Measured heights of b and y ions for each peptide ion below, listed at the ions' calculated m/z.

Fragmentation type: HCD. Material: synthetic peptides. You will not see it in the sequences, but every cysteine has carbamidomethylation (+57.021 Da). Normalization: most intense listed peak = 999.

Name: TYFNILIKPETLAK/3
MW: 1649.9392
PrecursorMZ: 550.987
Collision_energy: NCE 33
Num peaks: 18
147.11 431 y1
218.15 217 y2
265.12 347 b2
331.23 41 y3
393.74 108 y7²⁺
432.28 162 y4
506.82 214 y9²⁺
526.23 40 b4
563.37 181 y10²⁺
620.39 265 y11²⁺
639.31 44 b5
658.38 999 y6
693.92 599 y12²⁺
786.47 675 y7
899.56 641 y8
1012.64 754 y9
1125.72 148 y10
1239.77 51 y11

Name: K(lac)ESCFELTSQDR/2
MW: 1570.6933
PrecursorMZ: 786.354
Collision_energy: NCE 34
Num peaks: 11
175.12 648 y1
290.15 115 y2
330.17 883 b2
417.20 537 b3
418.20 175 y3
505.24 561 y4
606.28 894 y5
719.37 868 y6
848.41 919 y7
995.48 999 y8
1282.56 164 b10

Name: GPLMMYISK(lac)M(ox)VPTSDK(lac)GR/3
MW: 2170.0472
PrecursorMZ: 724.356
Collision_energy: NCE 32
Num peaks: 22
155.08 174 b2
175.12 167 y1
232.14 52 y2
268.17 168 b3
368.19 3 y6²⁺
399.21 71 b4
416.71 130 y7²⁺
432.26 244 y3
530.25 39 b5
547.27 40 b9²⁺
547.28 40 y4
634.32 56 y5
693.31 86 b6
735.36 115 y6
769.38 38 b13²⁺
832.42 999 y7
893.43 44 b8
931.48 124 y8
952.45 5 y15²⁺
1078.52 20 y9
1339.65 29 b11
1365.67 7 y11

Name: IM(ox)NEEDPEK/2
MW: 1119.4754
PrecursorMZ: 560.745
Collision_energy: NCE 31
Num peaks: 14
147.11 443 y1
261.13 310 b2
276.16 69 y2
309.14 44 y5²⁺
373.21 999 y3
488.24 81 y4
504.20 130 y8²⁺
617.28 122 y5
633.25 7 b5
746.32 128 y6
748.28 48 b6
860.36 752 y7
974.38 7 b8
1007.40 236 y8

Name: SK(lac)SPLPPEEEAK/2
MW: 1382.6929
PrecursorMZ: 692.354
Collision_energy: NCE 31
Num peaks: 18
147.11 364 y1
218.15 73 y2
288.16 527 b2
347.19 38 y3
375.19 494 b3
400.20 59 y7²⁺
472.24 31 b4
476.24 70 y4
505.26 25 y9²⁺
548.78 12 y10²⁺
585.32 37 b5
648.84 22 y11²⁺
702.33 125 y6
799.38 999 y7
912.47 31 y8
1009.52 374 y9
1096.55 334 y10
1166.56 17 b10

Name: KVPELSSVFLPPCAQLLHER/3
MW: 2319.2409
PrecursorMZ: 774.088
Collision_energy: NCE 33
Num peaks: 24
175.12 106 y1
228.17 24 b2
304.16 41 y2
433.75 10 y7²⁺
441.22 80 y3
454.27 15 b4
513.76 30 y8²⁺
554.30 63 y4
562.29 240 y9²⁺
610.81 999 y10²⁺
667.39 51 y5
740.89 11 y12²⁺
741.41 44 b7
795.45 68 y6
840.48 171 b8
866.48 127 y7
877.46 10 y15²⁺
987.55 218 b9
1026.51 99 y8
1100.64 160 b10
1123.57 434 y9
1220.62 701 y10
1333.70 57 y11
1480.77 41 y12

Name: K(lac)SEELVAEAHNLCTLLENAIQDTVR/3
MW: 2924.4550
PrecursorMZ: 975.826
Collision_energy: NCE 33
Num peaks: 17
175.12 999 y1
288.16 544 b2
375.24 388 y3
417.20 402 b3
490.26 190 y4
546.24 228 b4
618.32 644 y5
659.32 206 b5
697.35 191 b12²⁺
731.40 350 y6
758.39 199 b6
802.44 286 y7
916.48 977 y8
1005.50 265 b17²⁺
1045.53 996 y9
1158.61 891 y10
1393.70 224 b12

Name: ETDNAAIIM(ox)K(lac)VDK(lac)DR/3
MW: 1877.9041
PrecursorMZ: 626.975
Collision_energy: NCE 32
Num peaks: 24
175.12 740 y1
231.10 117 b2
290.15 190 y2
346.12 92 b3
352.68 11 y5²⁺
452.74 24 y6²⁺
460.17 19 b4
490.26 390 y3
526.26 329 y7²⁺
531.20 110 b5
582.80 39 y8²⁺
602.24 195 b6
605.29 999 y4
637.82 56 b11²⁺
704.36 786 y5
715.33 147 b7
767.40 51 y12²⁺
828.41 61 b8
904.47 580 y6
975.45 63 b9
1051.51 300 y7
1164.59 51 y8
1274.63 19 b11
1277.68 48 y9

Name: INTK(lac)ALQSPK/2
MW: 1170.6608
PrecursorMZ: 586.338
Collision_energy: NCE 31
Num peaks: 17
147.11 892 y1
228.13 724 b2
244.17 525 y2
329.18 388 b3
331.20 799 y3
357.21 111 b6²⁺
459.26 269 y4
472.77 190 y8²⁺
529.80 32 y9²⁺
572.34 442 y5
600.34 172 b5
643.38 999 y6
713.42 11 b6
843.49 482 y7
928.51 100 b8
944.54 837 y8
1058.58 250 y9

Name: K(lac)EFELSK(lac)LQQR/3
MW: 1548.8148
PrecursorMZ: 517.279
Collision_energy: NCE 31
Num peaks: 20
175.12 642 y1
216.12 36 y3²⁺
272.66 87 y4²⁺
303.18 205 y2
330.17 277 b2
372.72 16 y5²⁺
416.24 17 y6²⁺
431.24 815 y3
477.23 314 b3
544.32 999 y4
606.28 189 b4
624.33 5 b9²⁺
675.36 23 y10²⁺
719.36 309 b5
744.44 236 y5
806.39 114 b6
831.47 185 y6
944.55 6 y7
1006.51 28 b7
1119.59 4 b8